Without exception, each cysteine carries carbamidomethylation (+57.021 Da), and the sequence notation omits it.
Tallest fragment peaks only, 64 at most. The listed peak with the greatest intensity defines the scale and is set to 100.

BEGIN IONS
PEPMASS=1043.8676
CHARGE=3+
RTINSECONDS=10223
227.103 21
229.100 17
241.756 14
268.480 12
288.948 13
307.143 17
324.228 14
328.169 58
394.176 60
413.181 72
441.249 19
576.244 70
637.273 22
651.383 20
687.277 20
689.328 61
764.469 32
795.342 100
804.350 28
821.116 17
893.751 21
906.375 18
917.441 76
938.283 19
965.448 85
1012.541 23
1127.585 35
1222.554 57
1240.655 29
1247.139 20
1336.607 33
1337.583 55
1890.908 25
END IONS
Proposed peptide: VEPEWYIPIIPMVLINGAEGIGTGWSCK - 90%
Modifications: only the fixed ones
Chemical formula: C145H221N33O40S2
Precursor mass error: +3.0 ppm
Intensity explained: 74%
Bond coverage: 11 of 27
Source protein: DNA topoisomerase 2-alpha (Top2a, Q01320)
Measured neutral mass: 3128.581 Da
Stretches of unproven order: V1-Y6, P8-I9, P11-I15, G17-E19, G20-I21, G22-T23, G24-W25, C27-K28
Assigned peaks:
- y7, 795.342
- y9, 965.448
- b7, 917.441
- internal-PEW, 413.181
- internal-PEWY, 576.244
- internal-PEWYI, 689.328
- y3, 394.176
- internal-PMV, 328.169
- y12, 1222.554
- b9, 1127.585
- y13, 1336.607
- b10, 1240.655
- b6, 804.350
- y5, 637.273
- internal-EP, 227.103
- internal-IPMV, 441.249
- internal-PM, 229.100
- y2, 307.143
- internal-IPI, 324.228

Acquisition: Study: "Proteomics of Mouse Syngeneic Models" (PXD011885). The sample originates from Mus musculus. Sample details: strain: 4T1; tumor type: breast cancer; extract: membrane-enriched fraction. The digest was prepared with trypsin. These are HCD spectra acquired on Q Exactive.